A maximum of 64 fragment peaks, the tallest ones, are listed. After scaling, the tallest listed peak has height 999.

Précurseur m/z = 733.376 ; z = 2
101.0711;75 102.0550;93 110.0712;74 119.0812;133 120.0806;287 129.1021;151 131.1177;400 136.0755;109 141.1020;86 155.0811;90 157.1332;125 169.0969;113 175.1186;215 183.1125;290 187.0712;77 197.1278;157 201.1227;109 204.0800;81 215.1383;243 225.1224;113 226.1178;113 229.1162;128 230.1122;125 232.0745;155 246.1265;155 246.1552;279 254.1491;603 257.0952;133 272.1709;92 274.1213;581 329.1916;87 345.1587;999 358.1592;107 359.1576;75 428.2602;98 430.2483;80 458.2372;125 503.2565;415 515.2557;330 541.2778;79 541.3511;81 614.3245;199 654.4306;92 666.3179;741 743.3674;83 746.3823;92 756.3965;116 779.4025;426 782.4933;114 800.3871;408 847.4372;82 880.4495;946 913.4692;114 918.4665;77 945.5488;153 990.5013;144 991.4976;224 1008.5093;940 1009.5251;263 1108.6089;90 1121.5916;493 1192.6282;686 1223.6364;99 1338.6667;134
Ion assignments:
y1 +R	175.1186
y2 +A	246.1552
y5 +GAE	503.2565
y6 +Y	666.3179
y7 +I	779.4025
y8 +T	880.4495
y9 +Q	1008.5093
y10 +L	1121.5916
y11 +A	1192.6282
b2 +LC(cam)	274.1213
b3 +A	345.1587
b4 +L	458.2372
y9-18	990.5013
a2	246.1265
a4	430.2483
internal TI-18	197.1278
internal C(cam)A-28	204.0800
internal TI	215.1383
internal QT	230.1122
internal C(cam)A	232.0745
imm Q	101.0711
imm E	102.0550
imm Y	136.0755
Best candidate: LC(cam)ALQTIYGAEAR (confidence 0.99)
Modifications: carbamidomethylation on C2 | Formula: C63H104N18O20S | Backbone bonds with an ion: 9 of 12 | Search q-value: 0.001 | Organism: Mus musculus | Neutral mass: 1464.737 Da | Peptide ends: one end was not made by the enzyme

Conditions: The sample was prepared from Mus musculus. Sample conditions: genotype: wild type. Enzymatic digestion was performed using trypsin. Instrument: Q Exactive Plus (fragmentation by HCD).